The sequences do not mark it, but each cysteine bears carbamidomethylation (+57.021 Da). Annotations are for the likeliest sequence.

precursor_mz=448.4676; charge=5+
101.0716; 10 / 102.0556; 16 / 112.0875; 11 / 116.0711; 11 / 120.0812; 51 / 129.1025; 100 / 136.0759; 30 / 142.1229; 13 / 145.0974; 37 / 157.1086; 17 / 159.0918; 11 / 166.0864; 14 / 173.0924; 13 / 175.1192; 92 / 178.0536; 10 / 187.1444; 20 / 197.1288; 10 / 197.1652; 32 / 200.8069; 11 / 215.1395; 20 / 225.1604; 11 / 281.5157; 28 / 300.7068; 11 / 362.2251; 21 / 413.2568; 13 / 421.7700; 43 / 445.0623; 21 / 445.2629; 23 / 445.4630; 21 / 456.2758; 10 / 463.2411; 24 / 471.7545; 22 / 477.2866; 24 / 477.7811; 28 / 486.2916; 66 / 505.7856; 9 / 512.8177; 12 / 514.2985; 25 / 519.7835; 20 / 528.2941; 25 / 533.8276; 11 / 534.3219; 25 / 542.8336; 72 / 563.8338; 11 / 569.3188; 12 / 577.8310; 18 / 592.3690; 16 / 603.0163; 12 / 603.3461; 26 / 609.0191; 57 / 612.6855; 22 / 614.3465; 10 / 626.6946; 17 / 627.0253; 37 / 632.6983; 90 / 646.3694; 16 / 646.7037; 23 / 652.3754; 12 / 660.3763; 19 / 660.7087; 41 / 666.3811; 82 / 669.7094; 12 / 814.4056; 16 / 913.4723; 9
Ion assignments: {"imm E": 102.0556, "imm R-17": 112.0875, "internal TA-28": 145.0974, "y1-18": 157.1086, "internal TA": 173.0924, "y1": 175.1192, "internal LT-28": 187.1444, "internal LT-18": 197.1288, "y4^3": 200.8069, "internal LT": 215.1395, "b2-17": 225.1604, "y6^3": 281.5157, "y4^2": 300.7068, "y8^3": 362.2251, "y6-17^2": 413.2568, "y6^2": 421.7700, "parent-17^5": 445.0623, "parent-17^5+i": 445.2629, "parent-17^5+2i": 445.4630, "b8-17^2": 463.2411, "b8^2": 471.7545, "y7-18^2": 477.2866, "y7-17^2": 477.7811, "y7^2": 486.2916, "b9-17^2": 519.7835, "b9^2": 528.2941, "y8-18^2": 533.8276, "y8-17^2": 534.3219, "y8^2": 542.8336, "b10-17^2": 569.3188, "b10^2": 577.8310, "y9^2": 592.3690, "y14^3": 609.0191, "y15^3": 632.6983, "y16^3": 666.3811}
Peptide matches:
1) KLTANERELVLEIERLRR - confident, 99%
PTMs: none
Molecular formula: C96H172N32O29
Theoretical neutral mass: 2237.2968 Da
Error: +2.1 ppm
Intensity explained: 62%
Order taken from the database: K1-L2, N5-E8, I13-E14, R15-R17

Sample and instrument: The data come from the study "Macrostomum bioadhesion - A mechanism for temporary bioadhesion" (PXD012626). organism=Macrostomum lignano. Sample details: strain: DV1; material: tail tissue; extract: deglycosylated. Digest: Lys-N. Mass spectrometer: Q Exactive. Fragmentation method: HCD.